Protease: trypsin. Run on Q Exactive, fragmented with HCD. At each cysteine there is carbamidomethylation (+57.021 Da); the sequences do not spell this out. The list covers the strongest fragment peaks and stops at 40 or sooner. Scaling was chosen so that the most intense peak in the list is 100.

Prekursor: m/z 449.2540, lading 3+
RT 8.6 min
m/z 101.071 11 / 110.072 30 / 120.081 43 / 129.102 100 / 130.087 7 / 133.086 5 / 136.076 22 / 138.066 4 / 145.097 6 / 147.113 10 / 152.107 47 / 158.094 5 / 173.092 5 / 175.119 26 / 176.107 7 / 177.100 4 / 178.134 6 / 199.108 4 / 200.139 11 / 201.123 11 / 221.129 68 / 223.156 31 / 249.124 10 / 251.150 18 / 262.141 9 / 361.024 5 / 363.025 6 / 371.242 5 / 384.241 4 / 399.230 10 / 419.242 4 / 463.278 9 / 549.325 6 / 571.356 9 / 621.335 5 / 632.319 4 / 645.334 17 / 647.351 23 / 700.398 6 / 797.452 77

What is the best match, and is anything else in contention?
TFTAKPETVK[Crotonyl]R [very strong]

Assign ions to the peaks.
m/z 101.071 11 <n/a> / 110.072 30 <n/a> / 120.081 43 <Imm-F> / 129.102 100 <n/a> / 130.087 7 <n/a> / 133.086 5 <n/a> / 136.076 22 <n/a> / 138.066 4 <n/a> / 145.097 6 <n/a> / 147.113 10 <n/a> / 152.107 47 <n/a> / 158.094 5 <y1-17> / 173.092 5 <n/a> / 175.119 26 <y1> / 176.107 7 <n/a> / 177.100 4 <n/a> / 178.134 6 <n/a> / 199.108 4 <n/a> / 200.139 11 <n/a> / 201.123 11 <n/a> / 221.129 68 <a2> / 223.156 31 <n/a> / 249.124 10 <b2> / 251.150 18 <n/a> / 262.141 9 <n/a> / 361.024 5 <n/a> / 363.025 6 <n/a> / 371.242 5 <y2> / 384.241 4 <n/a> / 399.230 10 <y6^2> / 419.242 4 <n/a> / 463.278 9 <y7^2> / 549.325 6 <y9^2> / 571.356 9 <y4> / 621.335 5 <n/a> / 632.319 4 <n/a> / 645.334 17 <n/a> / 647.351 23 <n/a> / 700.398 6 <y5> / 797.452 77 <y6>

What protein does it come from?
Large ribosomal subunit protein uL13 (rplM, P0AA12), residues 3 to 13.

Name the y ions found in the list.
y1, y2, y4, y5, y6, y7 and y9.